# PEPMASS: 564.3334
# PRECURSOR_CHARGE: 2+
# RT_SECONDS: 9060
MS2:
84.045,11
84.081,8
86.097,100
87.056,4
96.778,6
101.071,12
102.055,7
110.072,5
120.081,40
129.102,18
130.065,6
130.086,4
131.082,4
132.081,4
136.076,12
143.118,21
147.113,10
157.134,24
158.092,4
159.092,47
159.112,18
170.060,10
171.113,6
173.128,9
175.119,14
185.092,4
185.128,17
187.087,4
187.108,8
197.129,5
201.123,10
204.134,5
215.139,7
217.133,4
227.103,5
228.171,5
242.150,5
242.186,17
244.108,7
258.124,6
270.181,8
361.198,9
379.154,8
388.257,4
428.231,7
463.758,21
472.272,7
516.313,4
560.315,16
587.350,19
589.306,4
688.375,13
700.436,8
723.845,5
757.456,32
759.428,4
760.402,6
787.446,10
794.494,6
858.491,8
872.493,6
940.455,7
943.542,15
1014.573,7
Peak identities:
* 84.05 = imm. Q-NH3
* 84.08 = imm. K-NH3
* 86.10 = imm. L/I
* 101.07 = imm. Q
* 129.10 = y1-H2O
* 130.09 = y1-NH3
* 143.12 = internal GI-CO
* 147.11 = y1
* 157.13 = a2
* 159.09 = imm. W
* 171.11 = internal GI
* 185.13 = b2
* 242.15 = internal QL
* 242.19 = y2-H2O
* 244.11 = internal WG
* 258.12 = internal AW
* 388.26 = y3
* 428.23 = b4
* 463.76 = y8-NH3(2+)
* 472.27 = y8(2+)
* 516.31 = y4
* 587.35 = y5
* 700.44 = y6
* 757.46 = y7
* 943.54 = y8
* 1014.57 = y9
Proposed sequence: IAWGIAQQLK
Estimated confidence: near certain, 99%
Matched intensity: 59% | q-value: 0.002 | Observed mass: 1126.652 Da

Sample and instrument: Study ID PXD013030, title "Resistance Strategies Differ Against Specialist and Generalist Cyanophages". Experimental condition: organism: Synechococcus; treatment: cyanophage infection. The sample was digested using trypsin. Which instrument and fragmentation? Q Exactive and HCD.